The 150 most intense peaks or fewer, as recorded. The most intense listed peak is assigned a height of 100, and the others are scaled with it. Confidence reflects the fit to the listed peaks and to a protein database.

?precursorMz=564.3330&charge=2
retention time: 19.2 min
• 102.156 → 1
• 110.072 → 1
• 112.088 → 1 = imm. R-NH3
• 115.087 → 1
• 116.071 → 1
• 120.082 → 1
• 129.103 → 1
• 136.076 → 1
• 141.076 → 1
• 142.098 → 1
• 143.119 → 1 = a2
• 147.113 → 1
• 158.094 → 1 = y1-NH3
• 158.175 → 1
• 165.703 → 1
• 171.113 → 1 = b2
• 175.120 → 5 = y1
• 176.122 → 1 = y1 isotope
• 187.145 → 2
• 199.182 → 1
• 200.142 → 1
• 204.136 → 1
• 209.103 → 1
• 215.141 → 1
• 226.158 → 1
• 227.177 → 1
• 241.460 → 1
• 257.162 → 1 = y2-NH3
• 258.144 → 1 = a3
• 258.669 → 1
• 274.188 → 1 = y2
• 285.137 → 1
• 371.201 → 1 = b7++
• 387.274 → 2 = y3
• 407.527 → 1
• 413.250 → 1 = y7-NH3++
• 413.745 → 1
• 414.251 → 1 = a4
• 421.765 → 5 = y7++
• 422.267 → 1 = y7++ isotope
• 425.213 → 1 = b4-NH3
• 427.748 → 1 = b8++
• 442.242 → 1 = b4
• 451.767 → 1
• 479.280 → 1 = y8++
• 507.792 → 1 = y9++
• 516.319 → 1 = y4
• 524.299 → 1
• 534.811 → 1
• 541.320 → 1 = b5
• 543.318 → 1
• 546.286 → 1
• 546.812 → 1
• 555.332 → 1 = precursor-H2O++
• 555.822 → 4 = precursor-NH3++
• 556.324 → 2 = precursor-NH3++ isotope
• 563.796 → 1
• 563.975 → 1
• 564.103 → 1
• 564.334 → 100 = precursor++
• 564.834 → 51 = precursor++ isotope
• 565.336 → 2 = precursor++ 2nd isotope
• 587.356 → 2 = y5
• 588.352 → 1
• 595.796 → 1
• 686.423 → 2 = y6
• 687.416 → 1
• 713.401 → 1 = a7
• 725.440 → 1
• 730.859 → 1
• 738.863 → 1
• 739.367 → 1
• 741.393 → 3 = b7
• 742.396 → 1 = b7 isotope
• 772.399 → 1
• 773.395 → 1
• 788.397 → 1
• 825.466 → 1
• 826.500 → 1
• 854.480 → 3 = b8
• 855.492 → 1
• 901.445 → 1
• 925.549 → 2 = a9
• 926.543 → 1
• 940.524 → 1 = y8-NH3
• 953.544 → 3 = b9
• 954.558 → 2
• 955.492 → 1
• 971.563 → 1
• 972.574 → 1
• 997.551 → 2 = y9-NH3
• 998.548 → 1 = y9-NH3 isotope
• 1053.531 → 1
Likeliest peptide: LGDRVAELVR
Certainty: 99%
Competing matches: nothing close
Modified residues: none
Formula: C48H86N16O15
Monoisotopic mass: 1126.6459 Da
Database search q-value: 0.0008
From protein: Hydrophobic/amphiphilic exporter-1, HAE1 family (SAMN02745219_02166, A0A1M6I0K6)
Neutral mass: 1126.651 Da
Order not shown by the fragments: none

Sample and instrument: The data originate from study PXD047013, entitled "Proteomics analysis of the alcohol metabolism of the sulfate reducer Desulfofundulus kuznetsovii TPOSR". Organism(s): Desulfofundulus sp. TPOSR. Sample conditions: strain: TPOSR (DSM 110707); genome: GCF_011393055.1; material: cells; treatment: lactate (20 mM) as electron donor; time: mid-exponential phase. Enzymatic digestion was performed using trypsin. Spectra from Orbitrap Exploris 480, fragmentation method HCD.